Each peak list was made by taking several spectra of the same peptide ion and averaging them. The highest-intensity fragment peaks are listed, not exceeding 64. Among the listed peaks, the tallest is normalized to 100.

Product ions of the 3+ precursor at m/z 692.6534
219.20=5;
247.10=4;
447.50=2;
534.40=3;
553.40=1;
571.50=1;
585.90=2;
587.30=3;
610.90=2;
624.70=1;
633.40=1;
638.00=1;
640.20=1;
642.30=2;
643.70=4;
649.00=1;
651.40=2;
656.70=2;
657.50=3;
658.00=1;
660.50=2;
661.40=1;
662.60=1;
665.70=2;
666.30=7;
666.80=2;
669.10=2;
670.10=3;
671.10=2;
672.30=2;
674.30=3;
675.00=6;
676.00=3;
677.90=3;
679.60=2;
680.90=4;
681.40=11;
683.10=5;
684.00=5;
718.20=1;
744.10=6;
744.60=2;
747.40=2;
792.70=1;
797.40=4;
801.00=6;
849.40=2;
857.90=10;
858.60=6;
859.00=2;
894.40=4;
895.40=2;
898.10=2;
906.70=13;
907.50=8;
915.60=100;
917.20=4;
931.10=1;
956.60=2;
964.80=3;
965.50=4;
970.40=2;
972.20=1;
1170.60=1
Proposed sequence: FVDNNNSDYIFNVSYHK [very high, 99%]
Elemental formula: C94H130N24O30
Explained intensity: 52%
From protein: Protein sey1 (sey1, Q9UTE0)
Position in protein: 237-253
Order not shown by the fragments: F1-V2, N6-D8, Y9-I10, F11-K17
Labelled peaks:
915.60,y15++
906.70,y15-H2O++ or y15-NH3++
857.90,y14++
744.10,y12++
801.00,y13++
219.20,a2+
894.40,y7+
247.10,b2+
677.90,y11-H2O++
585.90,y9++
895.40,y7+ iso1

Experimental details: Organism(s): Schizosaccharomyces pombe. The method of fragmentation was CID. Fragment masses are of low resolution, good to about 0.5 m/z.